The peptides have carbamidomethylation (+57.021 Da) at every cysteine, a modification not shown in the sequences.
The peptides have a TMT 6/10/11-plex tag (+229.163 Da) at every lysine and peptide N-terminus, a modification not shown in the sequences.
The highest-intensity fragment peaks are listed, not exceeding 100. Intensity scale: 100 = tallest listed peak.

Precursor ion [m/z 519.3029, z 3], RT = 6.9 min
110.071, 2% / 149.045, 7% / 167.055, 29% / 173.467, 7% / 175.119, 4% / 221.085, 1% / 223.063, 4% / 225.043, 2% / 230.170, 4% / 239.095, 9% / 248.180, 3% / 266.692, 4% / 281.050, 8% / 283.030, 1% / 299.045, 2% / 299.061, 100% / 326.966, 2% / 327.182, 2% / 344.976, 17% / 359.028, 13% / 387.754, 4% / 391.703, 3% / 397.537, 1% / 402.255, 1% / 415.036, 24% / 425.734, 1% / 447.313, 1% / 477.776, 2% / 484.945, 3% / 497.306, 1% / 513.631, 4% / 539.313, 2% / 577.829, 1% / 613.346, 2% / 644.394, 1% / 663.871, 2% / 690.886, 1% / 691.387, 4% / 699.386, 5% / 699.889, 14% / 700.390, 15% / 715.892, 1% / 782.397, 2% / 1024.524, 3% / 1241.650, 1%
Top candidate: TAHNEIEKR - probable
Mass error: -1.0 ppm; Bonds covered: 7 of 8; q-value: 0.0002; Protein's organism: Chaetomium thermophilum; Observed mass: 1554.887 Da
Marked peaks:
mz,ion
175.12,y1
266.69,y2²⁺
387.75,y4²⁺
577.83,y7²⁺
613.35,y8²⁺
402.26,b2
539.31,b3
327.18,b4²⁺
782.40,b5
391.70,b5²⁺
1024.52,b7
644.39,y3-NH3
513.63,prec-NH3³⁺
110.07,H immonium
230.17,tag ion

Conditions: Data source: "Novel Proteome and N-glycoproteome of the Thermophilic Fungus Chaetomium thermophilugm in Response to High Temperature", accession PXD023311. The sample was prepared from Thermochaetoides thermophila. Experimental condition: strain: CGMCC 3.17990; material: mycelium; medium: CCM medium; time: 3 days growth; temperature: 30, 50 and 55 °C mixed in one TMT set; fraction: 15. The protease used was trypsin. Tandem mass spectra were obtained on Q Exactive Plus by means of HCD fragmentation.